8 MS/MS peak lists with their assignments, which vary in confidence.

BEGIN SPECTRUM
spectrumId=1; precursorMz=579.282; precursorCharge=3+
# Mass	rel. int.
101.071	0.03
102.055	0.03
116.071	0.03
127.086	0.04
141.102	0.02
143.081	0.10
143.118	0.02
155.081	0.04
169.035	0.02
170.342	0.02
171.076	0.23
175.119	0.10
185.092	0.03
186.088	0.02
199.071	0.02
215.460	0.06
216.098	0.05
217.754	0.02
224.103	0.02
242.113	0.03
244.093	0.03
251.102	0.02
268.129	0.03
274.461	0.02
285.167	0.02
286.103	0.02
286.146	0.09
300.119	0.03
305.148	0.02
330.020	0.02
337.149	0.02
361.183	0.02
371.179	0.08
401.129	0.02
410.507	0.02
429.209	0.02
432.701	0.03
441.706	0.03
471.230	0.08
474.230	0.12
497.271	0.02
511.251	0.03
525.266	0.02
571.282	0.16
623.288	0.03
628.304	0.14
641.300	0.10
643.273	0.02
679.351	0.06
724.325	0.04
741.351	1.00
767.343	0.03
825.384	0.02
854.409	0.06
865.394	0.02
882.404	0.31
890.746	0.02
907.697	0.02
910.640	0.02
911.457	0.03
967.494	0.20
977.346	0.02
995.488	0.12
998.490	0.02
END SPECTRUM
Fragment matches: 175.12 (y1), 361.18 (y3), 474.23 (y4), 571.28 (y5), 286.15 (y5(2+)), 628.30 (y6), 741.35 (y7), 371.18 (y7(2+)), 911.46 (y9), 998.49 (y10), 285.17 (b3), 471.23 (b5), 641.30 (b7), 825.38 (b9), 882.40 (b10), 441.71 (b10(2+)), 995.49 (b11), 724.33 (y7-NH3), 623.29 (b7-H2O), 432.70 (b10-H2O(2+)), 101.07 (a2), 854.41 (a10), 967.49 (a11), 127.09 (internal-GP-CO), 143.08 (internal-P[+15.9949]G-CO), 155.08 (internal-GP), 171.08 (internal-P[+15.9949]G), 185.09 (internal-PS), 224.10 (internal-GPS-H2O), 242.11 (internal-GPS), 268.13 (internal-P[+15.9949]GP), 300.12 (internal-GEP[+15.9949]), 525.27 (internal-P[+15.9949]GPSGL), 102.06 (immonium E)
Shortlist:
* GARGEP[+15.9949]GPSGLP[+15.9949]GPP[+15.9949]GER (75%)
* none of these (25%)

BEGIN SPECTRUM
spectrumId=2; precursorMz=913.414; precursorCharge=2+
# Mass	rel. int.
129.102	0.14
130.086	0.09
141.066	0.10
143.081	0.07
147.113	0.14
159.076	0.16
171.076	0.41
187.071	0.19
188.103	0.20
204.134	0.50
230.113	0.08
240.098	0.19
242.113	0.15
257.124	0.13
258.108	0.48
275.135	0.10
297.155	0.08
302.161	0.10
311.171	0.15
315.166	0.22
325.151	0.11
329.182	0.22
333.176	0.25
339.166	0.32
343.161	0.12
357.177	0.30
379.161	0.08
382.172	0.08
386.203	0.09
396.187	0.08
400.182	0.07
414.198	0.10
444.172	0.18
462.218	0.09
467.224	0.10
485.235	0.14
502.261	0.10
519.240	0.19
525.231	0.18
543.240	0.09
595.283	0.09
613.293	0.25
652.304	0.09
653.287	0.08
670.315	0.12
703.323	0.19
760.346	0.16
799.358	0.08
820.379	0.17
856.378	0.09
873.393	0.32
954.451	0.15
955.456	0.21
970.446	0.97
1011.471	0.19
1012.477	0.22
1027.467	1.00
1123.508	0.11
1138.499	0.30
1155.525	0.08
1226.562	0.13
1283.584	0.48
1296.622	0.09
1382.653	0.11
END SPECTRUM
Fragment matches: 147.11 (y1), 204.13 (y2), 333.18 (y3), 462.22 (y4), 519.24 (y5), 703.32 (y7), 760.35 (y8), 873.39 (y9), 970.45 (y10), 1027.47 (y11), 1155.53 (y12), 1226.56 (y13), 1283.58 (y14), 1382.65 (y15), 820.38 (y18(2+)), 187.07 (b2), 444.17 (b5), 543.24 (b6), 799.36 (b9), 856.38 (b10), 1123.51 (b13), 129.10 (y1-H2O), 130.09 (y1-NH3), 315.17 (y3-H2O), 1138.50 (y12-NH3), 525.23 (b6-H2O), 653.29 (b8-H2O), 159.08 (a2), 143.08 (internal-P[+15.9949]G-CO), 171.08 (internal-P[+15.9949]G), 240.10 (internal-P[+15.9949]GS-H2O), 242.11 (internal-GPS), 257.12 (internal-GAQ), 258.11 (internal-P[+15.9949]GS), 325.15 (internal-GPP[+15.9949]G), 357.18 (internal-P[+15.9949]GSV), 396.19 (internal-QGPP[+15.9949]), 414.20 (internal-P[+15.9949]GSVG), 485.24 (internal-P[+15.9949]GSVGA)
Shortlist:
* GEP[+15.9949]GSVGAQGPP[+15.9949]GPSGEEGK (70%)
* none of these (30%)

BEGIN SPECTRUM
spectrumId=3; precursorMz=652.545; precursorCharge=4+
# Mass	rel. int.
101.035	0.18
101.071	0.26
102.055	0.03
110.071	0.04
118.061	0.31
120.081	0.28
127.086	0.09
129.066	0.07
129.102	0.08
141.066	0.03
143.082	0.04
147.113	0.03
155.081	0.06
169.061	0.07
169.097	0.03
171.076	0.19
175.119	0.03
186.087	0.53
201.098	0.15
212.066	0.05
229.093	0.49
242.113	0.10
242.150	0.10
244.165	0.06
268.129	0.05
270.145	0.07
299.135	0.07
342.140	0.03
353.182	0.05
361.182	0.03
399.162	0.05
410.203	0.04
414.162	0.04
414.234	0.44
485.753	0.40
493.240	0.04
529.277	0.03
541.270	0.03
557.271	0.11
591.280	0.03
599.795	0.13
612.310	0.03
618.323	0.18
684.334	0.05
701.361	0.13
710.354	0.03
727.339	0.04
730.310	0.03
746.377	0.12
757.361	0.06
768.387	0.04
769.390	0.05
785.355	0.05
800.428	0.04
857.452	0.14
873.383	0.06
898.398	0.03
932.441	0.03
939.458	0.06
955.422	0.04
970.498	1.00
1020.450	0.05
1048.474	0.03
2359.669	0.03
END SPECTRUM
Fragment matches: 175.12 (y1), 361.18 (y3), 1020.45 (y19(2+)), 129.07 (b2), 242.11 (b3), 299.14 (b4), 493.24 (b6-H2O), 101.07 (a2), 102.06 (immonium E)
Shortlist:
* GAP[+15.9949]GVP[+15.9949]GMNGQKGEM[+15.9949]GYGAP[+15.9949]GRP[+15.9949]GER (20%)
* GAP[+15.9949]GVP[+15.9949]GM[+15.9949]NGQKGEMGYGAP[+15.9949]GRP[+15.9949]GER (5%)
* none of these (75%)
Same sequence; the site is what is uncertain.

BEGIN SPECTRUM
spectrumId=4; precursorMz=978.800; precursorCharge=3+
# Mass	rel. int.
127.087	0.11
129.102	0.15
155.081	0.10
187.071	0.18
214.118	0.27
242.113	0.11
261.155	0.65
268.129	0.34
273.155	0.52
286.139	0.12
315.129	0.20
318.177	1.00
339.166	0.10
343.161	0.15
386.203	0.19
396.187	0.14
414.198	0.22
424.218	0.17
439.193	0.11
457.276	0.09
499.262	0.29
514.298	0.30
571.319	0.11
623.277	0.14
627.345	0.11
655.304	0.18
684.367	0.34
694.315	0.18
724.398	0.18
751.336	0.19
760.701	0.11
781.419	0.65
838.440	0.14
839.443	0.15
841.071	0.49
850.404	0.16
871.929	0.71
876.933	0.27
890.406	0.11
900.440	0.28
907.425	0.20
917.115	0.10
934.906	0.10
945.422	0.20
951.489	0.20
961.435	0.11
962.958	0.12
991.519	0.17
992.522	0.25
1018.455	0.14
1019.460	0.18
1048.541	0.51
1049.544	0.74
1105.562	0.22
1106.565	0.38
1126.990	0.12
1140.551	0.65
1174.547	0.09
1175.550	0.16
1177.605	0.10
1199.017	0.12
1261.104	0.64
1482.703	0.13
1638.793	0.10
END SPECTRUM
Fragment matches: 876.93 (y19(2+)), 962.96 (y21(2+)), 1140.55 (y25(2+)), 1261.10 (y28(2+)), 187.07 (b2), 286.14 (b3), 343.16 (b4), 414.20 (b5), 655.30 (b8), 268.13 (b3-H2O), 396.19 (b5-H2O), 386.20 (a5), 242.11 (internal-GAP[+15.9949])
Shortlist:
* GEVGAP[+15.9949]GAP[+15.9949]GGKGDSGAP[+15.9949]GERGPP[+15.9949]GTAGIP[+15.9949]GAR (35%)
* none of these (65%)

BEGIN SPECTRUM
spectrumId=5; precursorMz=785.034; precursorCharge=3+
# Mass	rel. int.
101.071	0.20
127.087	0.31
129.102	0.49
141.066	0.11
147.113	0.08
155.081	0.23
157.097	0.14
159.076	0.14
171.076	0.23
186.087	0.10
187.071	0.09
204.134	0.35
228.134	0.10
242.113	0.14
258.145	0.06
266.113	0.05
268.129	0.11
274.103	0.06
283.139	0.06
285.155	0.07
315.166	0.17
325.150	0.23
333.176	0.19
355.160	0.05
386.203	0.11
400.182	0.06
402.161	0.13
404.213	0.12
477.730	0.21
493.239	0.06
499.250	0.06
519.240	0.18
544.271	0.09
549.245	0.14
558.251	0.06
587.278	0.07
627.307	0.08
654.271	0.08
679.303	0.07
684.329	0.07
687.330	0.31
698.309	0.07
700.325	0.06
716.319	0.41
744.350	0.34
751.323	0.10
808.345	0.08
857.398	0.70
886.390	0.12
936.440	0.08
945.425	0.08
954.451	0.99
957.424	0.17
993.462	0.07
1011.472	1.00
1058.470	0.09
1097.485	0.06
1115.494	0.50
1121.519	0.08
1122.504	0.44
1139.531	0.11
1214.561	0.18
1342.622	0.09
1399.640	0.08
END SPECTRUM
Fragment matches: 147.11 (y1), 204.13 (y2), 333.18 (y3), 519.24 (y5), 687.33 (y7), 744.35 (y8), 857.40 (y9), 954.45 (y10), 477.73 (y10(2+)), 1011.47 (y11), 1139.53 (y12), 274.10 (b3), 402.16 (b5), 587.28 (b7), 716.32 (b8), 886.39 (b10), 957.42 (b11), 1058.47 (b12), 1115.49 (b13), 558.25 (b13(2+)), 1214.56 (b14), 1342.62 (b15), 1399.64 (b16), 700.33 (b16(2+)), 129.10 (y1-H2O), 315.17 (y3-H2O), 936.44 (y10-H2O), 993.46 (y11-H2O), 1121.52 (y12-H2O), 1122.50 (y12-NH3), 698.31 (b8-H2O), 1097.49 (b13-H2O), 549.25 (b13-H2O(2+)), 127.09 (internal-GP-CO), 141.07 (internal-TG-H2O), 155.08 (internal-GP), 157.10 (internal-GV), 159.08 (internal-TG), 171.08 (internal-P[+15.9949]G), 186.09 (internal-QG), 187.07 (internal-GE), 228.13 (internal-VQ), 242.11 (internal-P[+15.9949]GA), 258.15 (internal-TGV), 268.13 (internal-GPP[+15.9949]), 283.14 (internal-QGP), 285.16 (internal-GVQ), 325.15 (internal-GPP[+15.9949]G), 355.16 (internal-PAGE), 386.20 (internal-AKGE), 400.18 (internal-P[+15.9949]GATG), 493.24 (internal-PP[+15.9949]GPAG), 499.25 (internal-P[+15.9949]GATGV), 101.07 (immonium Q)
Shortlist:
* GDTGAKGEP[+15.9949]GATGVQGPP[+15.9949]GPAGEEGK (70%)
* none of these (30%)

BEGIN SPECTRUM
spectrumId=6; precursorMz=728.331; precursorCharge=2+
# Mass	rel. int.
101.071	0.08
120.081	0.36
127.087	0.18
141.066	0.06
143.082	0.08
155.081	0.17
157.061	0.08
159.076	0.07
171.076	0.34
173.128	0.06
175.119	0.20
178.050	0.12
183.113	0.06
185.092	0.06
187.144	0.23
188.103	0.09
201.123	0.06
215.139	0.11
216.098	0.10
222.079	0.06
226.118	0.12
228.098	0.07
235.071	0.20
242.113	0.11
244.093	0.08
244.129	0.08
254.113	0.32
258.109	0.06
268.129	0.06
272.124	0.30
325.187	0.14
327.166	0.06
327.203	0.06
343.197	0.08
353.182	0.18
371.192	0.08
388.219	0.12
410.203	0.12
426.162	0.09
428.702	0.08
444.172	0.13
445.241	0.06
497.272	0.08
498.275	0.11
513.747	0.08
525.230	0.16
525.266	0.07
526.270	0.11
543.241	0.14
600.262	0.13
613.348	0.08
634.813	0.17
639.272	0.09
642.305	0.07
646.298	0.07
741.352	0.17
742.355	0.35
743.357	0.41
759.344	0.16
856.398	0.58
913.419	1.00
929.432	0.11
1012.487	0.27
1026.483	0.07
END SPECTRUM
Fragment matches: 175.12 (y1), 646.30 (y6), 759.34 (y7), 856.40 (y8), 428.70 (y8(2+)), 913.42 (y9), 1012.49 (y10), 642.31 (y13(2+)), 444.17 (b5), 543.24 (b6), 600.26 (b7), 426.16 (b5-H2O), 525.23 (b6-H2O), 258.11 (a3), 254.11 (internal-P[+15.9949]GT-H2O), 268.13 (internal-GPP[+15.9949]), 272.12 (internal-P[+15.9949]GT), 371.19 (internal-P[+15.9949]GTV), 525.27 (internal-P[+15.9949]GTVGP)
Shortlist:
* GDP[+15.9949]GTVGPP[+15.9949]GPMGER (70%)
* none of these (30%)

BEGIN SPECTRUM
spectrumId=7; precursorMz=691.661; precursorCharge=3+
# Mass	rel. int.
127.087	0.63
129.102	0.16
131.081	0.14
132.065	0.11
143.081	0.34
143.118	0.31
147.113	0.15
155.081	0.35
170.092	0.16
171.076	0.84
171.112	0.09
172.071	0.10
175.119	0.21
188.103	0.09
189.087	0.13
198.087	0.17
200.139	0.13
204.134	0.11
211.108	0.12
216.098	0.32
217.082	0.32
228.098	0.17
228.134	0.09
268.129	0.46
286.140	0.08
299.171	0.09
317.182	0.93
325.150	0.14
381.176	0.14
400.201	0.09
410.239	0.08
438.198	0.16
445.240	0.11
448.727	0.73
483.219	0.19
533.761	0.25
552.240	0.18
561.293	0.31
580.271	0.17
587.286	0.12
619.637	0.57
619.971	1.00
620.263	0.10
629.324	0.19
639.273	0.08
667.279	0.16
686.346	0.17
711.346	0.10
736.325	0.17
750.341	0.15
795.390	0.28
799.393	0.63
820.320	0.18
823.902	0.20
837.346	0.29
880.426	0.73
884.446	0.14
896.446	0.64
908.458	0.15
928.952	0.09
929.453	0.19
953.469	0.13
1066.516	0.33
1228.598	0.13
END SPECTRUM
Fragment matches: 147.11 (y1), 204.13 (y2), 317.18 (y3), 445.24 (y5), 629.32 (y7), 686.35 (y8), 799.39 (y9), 400.20 (y9(2+)), 896.45 (y10), 448.73 (y10(2+)), 953.47 (y11), 1066.52 (y12), 533.76 (y12(2+)), 171.11 (b2), 129.10 (y1-H2O), 299.17 (y3-H2O), 143.12 (a2), 198.09 (internal-SGA-H2O), 216.10 (internal-SGA), 268.13 (internal-P[+15.9949]GP), 325.15 (internal-GPP[+15.9949]G), 381.18 (internal-P[+15.9949]GPP[+15.9949]), 438.20 (internal-P[+15.9949]GPP[+15.9949]G), 483.22 (internal-P[+15.9949]GPSGA), 552.24 (internal-P[+15.9949]GPP[+15.9949]GN)
Shortlist:
* GLP[+15.9949]GPP[+15.9949]GNNGNP[+15.9949]GPP[+15.9949]GPSGAP[+15.9949]GK (60%)
* none of these (40%)

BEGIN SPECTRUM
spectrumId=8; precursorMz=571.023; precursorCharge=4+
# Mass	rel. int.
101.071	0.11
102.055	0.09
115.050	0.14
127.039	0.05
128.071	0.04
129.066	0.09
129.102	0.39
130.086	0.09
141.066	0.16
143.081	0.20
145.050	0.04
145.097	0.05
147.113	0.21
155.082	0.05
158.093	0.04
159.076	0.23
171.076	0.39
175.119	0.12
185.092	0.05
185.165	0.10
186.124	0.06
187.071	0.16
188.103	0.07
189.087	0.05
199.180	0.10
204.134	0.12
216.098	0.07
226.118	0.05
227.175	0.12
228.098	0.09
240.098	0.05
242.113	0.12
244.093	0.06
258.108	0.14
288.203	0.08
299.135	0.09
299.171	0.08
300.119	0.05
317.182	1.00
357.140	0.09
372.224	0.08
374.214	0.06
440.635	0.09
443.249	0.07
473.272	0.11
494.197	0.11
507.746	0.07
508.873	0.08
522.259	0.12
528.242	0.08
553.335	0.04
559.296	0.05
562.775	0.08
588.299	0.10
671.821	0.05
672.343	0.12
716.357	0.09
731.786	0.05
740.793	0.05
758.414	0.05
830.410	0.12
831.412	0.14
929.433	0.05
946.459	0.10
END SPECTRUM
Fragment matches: 147.11 (y1), 204.13 (y2), 317.18 (y3), 473.27 (y5), 588.30 (y6), 716.36 (y8), 507.75 (y12(2+)), 115.05 (b2), 228.10 (b3), 129.10 (y1-H2O), 130.09 (y1-NH3), 186.12 (y2-H2O), 299.17 (y3-H2O), 946.46 (y21-H2O(2+)), 240.10 (internal-P[+15.9949]GS-H2O), 244.09 (internal-GAD), 258.11 (internal-P[+15.9949]GS), 299.14 (internal-P[+15.9949]GGA), 300.12 (internal-GEP[+15.9949]), 357.14 (internal-GEP[+15.9949]G), 102.06 (immonium E)
Shortlist:
* GGP[+15.9949]GSP[+15.9949]GPKGEKGEP[+15.9949]GGAGADGVP[+15.9949]GK (30%)
* none of these (70%)

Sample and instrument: Species in the dataset: Homo sapiens and Mus musculus. Peptides were generated by digestion with trypsin. The data come from LTQ Orbitrap Velos.